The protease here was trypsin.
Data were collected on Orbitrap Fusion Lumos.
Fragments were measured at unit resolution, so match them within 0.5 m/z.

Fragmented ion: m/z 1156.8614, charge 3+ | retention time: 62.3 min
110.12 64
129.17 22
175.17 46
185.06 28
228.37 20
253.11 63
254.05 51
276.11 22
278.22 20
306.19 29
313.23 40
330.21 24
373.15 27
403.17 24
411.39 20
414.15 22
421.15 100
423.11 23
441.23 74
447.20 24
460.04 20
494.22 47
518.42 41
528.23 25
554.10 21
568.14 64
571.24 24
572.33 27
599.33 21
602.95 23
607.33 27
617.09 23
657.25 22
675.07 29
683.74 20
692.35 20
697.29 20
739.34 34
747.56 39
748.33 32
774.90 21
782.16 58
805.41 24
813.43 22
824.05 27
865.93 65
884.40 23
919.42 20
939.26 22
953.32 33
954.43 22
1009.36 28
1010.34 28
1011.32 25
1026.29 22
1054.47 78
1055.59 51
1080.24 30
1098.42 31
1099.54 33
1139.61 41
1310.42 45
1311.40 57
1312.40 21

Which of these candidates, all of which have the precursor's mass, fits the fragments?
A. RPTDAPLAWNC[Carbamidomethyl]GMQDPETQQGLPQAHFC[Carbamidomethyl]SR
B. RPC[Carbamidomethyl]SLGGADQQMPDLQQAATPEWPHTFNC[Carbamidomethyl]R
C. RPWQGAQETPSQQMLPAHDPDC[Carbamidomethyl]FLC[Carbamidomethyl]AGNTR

C.

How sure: 99%
Peak labels: 1054.47 (b9); 865.93 (y15++); 568.14 (b4); 110.12 (immonium H); 1055.59 (b9 isotope); 175.17 (y1); 1310.42 (y11); 518.42 (y5); 313.23 (b5++); 953.32 (b8); 1098.42 (y9); 1080.24 (b19++); 607.33 (b5-H2O or y10++); 373.15 (y3-NH3); 447.20 (y4); 423.11 (b3-NH3); 129.17 (a1); 813.43 (b14++); 954.43 (b8 isotope); 276.11 (y2); 683.74 (b12++)